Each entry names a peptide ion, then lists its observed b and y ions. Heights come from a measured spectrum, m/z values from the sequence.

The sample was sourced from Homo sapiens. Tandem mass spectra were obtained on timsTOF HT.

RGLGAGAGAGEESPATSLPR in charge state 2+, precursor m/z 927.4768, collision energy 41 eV
384.235 = 224 b4
385.256 = 354 y3
573.336 = 261 y5
640.353 = 783 b8
828.457 = 329 y8
897.454 = 621 b11
957.500 = 1000 y9
1026.496 = 621 b12
1113.528 = 286 b13
1469.698 = 273 b17

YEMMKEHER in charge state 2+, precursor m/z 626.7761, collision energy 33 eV
293.113 = 696 b2
424.154 = 745 b3
570.263 = 1000 y4
698.358 = 529 y5
812.332 = 333 b6
829.398 = 765 y6
949.391 = 667 b7
960.439 = 569 y7
1078.433 = 382 b8

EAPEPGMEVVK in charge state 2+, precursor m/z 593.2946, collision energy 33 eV
246.181 = 573 y2
605.333 = 363 y5
662.354 = 355 y6
759.407 = 468 y7
888.450 = 250 y8
985.502 = 1000 y9

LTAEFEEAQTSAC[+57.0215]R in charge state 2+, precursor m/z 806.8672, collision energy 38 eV
335.150 = 289 y2
406.187 = 891 y3
415.219 = 617 b4
493.219 = 562 y4
562.287 = 527 b5
594.266 = 1000 y5
691.330 = 488 b6
722.325 = 239 y6
793.362 = 677 y7
820.372 = 522 b7
891.409 = 383 b8
922.405 = 199 y8
1019.468 = 174 b9
1051.447 = 557 y9
1120.516 = 313 b10
1198.516 = 667 y10
1327.558 = 363 y11
1398.595 = 184 y12

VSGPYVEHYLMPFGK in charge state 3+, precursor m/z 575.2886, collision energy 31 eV
351.203 = 1000 y3
448.255 = 638 y4
579.296 = 905 y5
692.380 = 438 y6
769.379 = 924 y13++
789.377 = 400 b14++
812.895 = 952 y14++

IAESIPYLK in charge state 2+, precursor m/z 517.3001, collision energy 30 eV
423.260 = 1000 y3
520.313 = 567 y4
633.397 = 722 y5
720.429 = 833 y6
849.472 = 511 y7
920.509 = 745 y8

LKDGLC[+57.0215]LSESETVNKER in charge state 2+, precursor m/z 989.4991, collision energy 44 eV
546.299 = 785 y4
800.433 = 385 b7
962.490 = 1000 y8
1178.565 = 431 y10
1564.764 = 415 y13

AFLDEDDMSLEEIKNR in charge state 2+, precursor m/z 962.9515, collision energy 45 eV
289.162 = 507 y2
417.257 = 326 y3
530.341 = 451 y4
659.383 = 347 y5
788.426 = 250 y6
937.361 = 243 b8
988.542 = 208 y8
1024.393 = 299 b9
1349.637 = 410 y11
1395.562 = 243 b12
1478.679 = 1000 y12

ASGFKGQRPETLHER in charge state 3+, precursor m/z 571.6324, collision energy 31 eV
519.278 = 386 y8++
548.283 = 842 b6
580.296 = 551 b11++
583.307 = 457 y9++
611.818 = 1000 y10++
655.352 = 260 y5
675.865 = 725 y11++
705.368 = 559 b13++
749.400 = 771 y12++
777.910 = 480 y13++
821.426 = 779 y14++
881.448 = 346 y7

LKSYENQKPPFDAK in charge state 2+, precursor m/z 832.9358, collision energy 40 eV
621.324 = 989 b5
674.351 = 545 y6
802.446 = 977 y7
930.504 = 727 y8
991.521 = 1000 b8